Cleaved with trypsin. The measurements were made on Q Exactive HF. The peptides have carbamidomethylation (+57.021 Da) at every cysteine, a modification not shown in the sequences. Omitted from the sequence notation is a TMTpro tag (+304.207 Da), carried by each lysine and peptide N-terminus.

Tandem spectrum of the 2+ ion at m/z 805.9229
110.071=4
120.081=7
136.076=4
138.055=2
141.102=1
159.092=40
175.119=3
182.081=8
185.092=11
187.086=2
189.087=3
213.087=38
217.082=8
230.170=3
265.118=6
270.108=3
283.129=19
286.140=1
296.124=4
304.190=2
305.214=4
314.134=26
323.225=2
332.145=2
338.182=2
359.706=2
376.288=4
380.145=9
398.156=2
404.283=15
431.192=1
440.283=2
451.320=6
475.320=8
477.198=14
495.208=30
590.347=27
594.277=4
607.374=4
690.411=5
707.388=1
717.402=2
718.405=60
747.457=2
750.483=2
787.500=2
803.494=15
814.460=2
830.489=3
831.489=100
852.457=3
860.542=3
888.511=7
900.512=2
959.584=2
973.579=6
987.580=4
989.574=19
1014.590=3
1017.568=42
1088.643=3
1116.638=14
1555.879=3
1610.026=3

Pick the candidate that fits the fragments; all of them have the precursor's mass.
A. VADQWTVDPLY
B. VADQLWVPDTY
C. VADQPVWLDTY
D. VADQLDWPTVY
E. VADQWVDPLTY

VADQLWVPDTY (B).

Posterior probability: 0.99
Interpreted peaks: 136.076 = immonium Y; 159.092 = immonium W; 182.081 = y1; 185.092 = internal-PD-CO; 189.087 = internal-DT-CO; 213.087 = internal-PD; 217.082 = internal-DT; 265.118 = y2-H2O; 283.129 = y2; 296.124 = internal-PDT-H2O; 305.214 = cleaved tag; 314.134 = internal-PDT; 376.288 = a1; 380.145 = y3-H2O; 398.156 = y3; 404.283 = b1; 475.320 = b2; 477.198 = y4-H2O; 495.208 = y4; 590.347 = b3; 594.277 = y5; 690.411 = a4; 718.405 = b4; 803.494 = a5; 814.460 = b5-NH3; 831.489 = b5; 989.574 = a6; 1017.568 = b6; 1088.643 = a7; 1116.638 = b7